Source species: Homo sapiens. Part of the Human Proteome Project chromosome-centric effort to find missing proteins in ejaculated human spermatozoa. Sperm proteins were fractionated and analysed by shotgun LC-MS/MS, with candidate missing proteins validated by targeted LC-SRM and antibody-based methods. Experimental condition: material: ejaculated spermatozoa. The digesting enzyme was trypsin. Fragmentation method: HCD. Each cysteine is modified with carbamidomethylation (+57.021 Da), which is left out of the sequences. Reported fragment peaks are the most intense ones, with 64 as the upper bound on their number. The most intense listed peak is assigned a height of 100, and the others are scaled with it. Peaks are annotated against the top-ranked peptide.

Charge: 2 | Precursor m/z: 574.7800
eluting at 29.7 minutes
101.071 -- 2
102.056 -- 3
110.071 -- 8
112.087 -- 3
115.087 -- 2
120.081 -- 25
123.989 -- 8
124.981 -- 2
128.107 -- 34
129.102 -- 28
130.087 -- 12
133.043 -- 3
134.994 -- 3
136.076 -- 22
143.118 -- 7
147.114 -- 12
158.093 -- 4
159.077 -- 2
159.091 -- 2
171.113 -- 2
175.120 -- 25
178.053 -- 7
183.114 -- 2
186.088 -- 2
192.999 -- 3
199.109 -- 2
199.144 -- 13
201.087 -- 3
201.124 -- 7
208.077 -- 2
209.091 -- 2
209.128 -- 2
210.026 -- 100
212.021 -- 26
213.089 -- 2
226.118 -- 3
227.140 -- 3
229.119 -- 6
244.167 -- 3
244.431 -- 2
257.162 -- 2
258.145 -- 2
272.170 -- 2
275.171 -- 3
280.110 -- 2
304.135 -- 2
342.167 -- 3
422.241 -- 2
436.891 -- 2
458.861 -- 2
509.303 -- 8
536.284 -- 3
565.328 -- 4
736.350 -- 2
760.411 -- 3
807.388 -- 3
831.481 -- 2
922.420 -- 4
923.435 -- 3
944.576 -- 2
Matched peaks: 101.071 immonium Q; 102.056 immonium E; 120.081 immonium F; 128.107 a1; 129.102 y1-H2O; 130.087 y1-NH3; 147.114 y1; 199.144 a2; 209.128 b2-H2O; 227.140 b2; 257.162 y2-H2O; 258.145 y2-NH3; 275.171 y2; 342.167 b3; 422.241 y3; 536.284 y4; 922.420 y8
Interpretation: [Acetyl]-LADAAENFQK
Confidence: fairly confident
Mass error: -4.8 ppm; Matched intensity: 33%; Cleavages seen: 6 of 9; Source protein: Voltage-dependent calcium channel subunit alpha-2/delta-2 (CACNA2D2, Q9NY47); Precursor neutral mass: 1147.545 Da; Order taken from the database: L1-A2, A4-E6